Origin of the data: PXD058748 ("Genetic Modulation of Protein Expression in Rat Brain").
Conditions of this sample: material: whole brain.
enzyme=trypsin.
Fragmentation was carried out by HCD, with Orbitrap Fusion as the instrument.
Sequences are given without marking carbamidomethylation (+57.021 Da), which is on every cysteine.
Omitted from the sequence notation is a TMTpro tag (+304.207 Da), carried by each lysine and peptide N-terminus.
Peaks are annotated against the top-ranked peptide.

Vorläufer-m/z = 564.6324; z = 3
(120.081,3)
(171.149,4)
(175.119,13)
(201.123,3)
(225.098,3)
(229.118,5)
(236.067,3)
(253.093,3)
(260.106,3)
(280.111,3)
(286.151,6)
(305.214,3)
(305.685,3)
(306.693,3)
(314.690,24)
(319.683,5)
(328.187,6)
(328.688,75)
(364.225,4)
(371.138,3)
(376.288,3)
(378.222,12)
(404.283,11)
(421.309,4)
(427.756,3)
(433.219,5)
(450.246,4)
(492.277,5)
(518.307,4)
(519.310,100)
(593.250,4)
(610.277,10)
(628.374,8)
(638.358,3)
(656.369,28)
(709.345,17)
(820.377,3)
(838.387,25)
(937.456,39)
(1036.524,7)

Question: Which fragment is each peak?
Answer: 175.119: y1 +R, 450.246: y3 +FQ, 610.277: y4 +C, 709.345: y5 +V, 838.387: y6 +E, 937.456: y7 +V, 1036.524: y8 +V, 404.283: b1 +V, 519.310: b2 +D, 656.369: b3 +H, 328.688: b3++, 378.222: b4++ +V, 427.756: b5++ +V, 492.277: b6++ +E, 286.151: y2-NH3, 433.219: y3-NH3, 593.250: y4-NH3, 820.377: y6-H2O, 638.358: b3-H2O, 319.683: b3-H2O++, 376.288: a1, 628.374: a3, 201.123: internal-VE-CO, 225.098: internal-DH-CO, 229.118: internal-VE, 253.093: internal-DH, 260.106: internal-VC, 328.187: internal-VVE, 120.081: imm. F, 305.214: cleaved tag

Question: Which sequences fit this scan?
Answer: VDHVVEVCFQR
Confidence in the match: 0.99

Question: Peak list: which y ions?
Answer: y1, y3, y4, y5, y6, y7 and y8.